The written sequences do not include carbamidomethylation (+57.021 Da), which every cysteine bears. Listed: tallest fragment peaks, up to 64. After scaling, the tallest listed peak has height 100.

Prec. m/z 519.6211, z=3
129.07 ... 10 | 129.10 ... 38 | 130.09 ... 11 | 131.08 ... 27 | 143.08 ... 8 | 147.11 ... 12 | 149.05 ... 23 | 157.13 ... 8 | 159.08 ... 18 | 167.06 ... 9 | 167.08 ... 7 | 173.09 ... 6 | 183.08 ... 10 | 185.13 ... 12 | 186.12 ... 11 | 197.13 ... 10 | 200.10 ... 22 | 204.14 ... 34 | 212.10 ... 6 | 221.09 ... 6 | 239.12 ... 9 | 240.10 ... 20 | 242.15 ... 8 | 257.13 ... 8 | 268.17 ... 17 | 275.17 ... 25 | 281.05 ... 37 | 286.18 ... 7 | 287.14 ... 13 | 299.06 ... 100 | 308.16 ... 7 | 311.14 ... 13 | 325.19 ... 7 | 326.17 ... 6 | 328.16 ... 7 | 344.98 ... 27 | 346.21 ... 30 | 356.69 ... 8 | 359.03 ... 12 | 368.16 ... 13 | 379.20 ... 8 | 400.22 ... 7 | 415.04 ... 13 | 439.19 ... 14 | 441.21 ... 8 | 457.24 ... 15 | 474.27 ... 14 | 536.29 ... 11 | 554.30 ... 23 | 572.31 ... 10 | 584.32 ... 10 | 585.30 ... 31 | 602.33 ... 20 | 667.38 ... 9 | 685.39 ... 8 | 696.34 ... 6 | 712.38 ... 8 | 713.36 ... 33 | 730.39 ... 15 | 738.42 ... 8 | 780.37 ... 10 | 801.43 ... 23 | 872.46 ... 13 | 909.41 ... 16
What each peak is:
129.10	y1-H2O
130.09	y1-NH3
131.08	a2
147.11	y1
159.08	b2
186.12	y2-H2O
200.10	int(AAG)
204.14	y2
268.17	int(LTA-H2O)
275.17	y3
286.18	int(LTA)
287.14	b3
328.16	int(AQQ)
346.21	y4
400.22	b4
457.24	y5-NH3
474.27	y5
554.30	b6-H2O
572.31	b6
585.30	y6-NH3
602.33	y6
667.38	b7-H2O
685.39	b7
713.36	y7-NH3
730.39	y7
738.42	b8-H2O
801.43	y8
872.46	y9
ID: SAQLTALAAQQQAAGK
P(correct): 99%
Modified residues: none
Formula: C65H113N21O23
Share of listed intensity explained: 50%
Cleavages seen: 13 of 15
Taxon: Homo sapiens
Precursor neutral mass: 1555.841 Da

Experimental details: Material from Homo sapiens was analysed. The peptide ions were fragmented by HCD.